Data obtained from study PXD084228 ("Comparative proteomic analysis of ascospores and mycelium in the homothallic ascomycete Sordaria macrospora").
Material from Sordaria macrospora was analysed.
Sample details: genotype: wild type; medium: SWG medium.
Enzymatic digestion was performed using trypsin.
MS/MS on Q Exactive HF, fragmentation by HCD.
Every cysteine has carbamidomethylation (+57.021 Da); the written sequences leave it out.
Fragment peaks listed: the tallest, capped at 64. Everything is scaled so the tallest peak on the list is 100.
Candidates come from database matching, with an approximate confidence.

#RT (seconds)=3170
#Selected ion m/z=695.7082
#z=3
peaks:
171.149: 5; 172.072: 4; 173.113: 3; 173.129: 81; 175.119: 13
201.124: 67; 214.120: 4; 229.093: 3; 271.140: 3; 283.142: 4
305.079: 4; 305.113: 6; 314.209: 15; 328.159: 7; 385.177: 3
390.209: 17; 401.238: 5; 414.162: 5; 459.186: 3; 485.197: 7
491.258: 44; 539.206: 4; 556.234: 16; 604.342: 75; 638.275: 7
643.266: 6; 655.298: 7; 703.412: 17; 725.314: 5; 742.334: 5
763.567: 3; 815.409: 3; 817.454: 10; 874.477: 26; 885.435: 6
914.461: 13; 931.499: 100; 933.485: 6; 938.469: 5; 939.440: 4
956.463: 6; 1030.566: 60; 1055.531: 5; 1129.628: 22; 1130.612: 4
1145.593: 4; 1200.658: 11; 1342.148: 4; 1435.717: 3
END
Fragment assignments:
y1: 175.119
y3: 390.209
y4: 491.258
y5: 604.342
y6: 703.412
y7: 817.454
y8: 874.477
y9: 931.499
y10: 1030.566
y11: 1129.628
y12: 1200.658
b2: 201.124
b3: 314.209
b4: 401.238
b9: 885.435
b10: 956.463
b11: 1055.531
y9-NH3: 914.461
b10-H2O: 938.469
b10-NH3: 939.440
a2: 173.129
GN internal: 172.072
NV internal: 214.120
GGN internal: 229.093
GNV internal: 271.140
VGGN internal: 328.159
PSDN internal: 414.162
PSDNA internal: 485.197
PSDNAA internal: 556.234
Interpretation: SLLSPSDNAAVVGGNVLTSQR
Estimated probability: 99%
PTMs: none
Chemical formula: C87H149N27O32
Mass error: +7.9 ppm
Protein: 5-oxoprolinase (SMACR_03136, A0A8S8ZXX1)
Residues: 1104-1124
Protein's organism: Sordaria macrospora
Stretches of unproven order: S1-L2, P5-A9, S19-Q20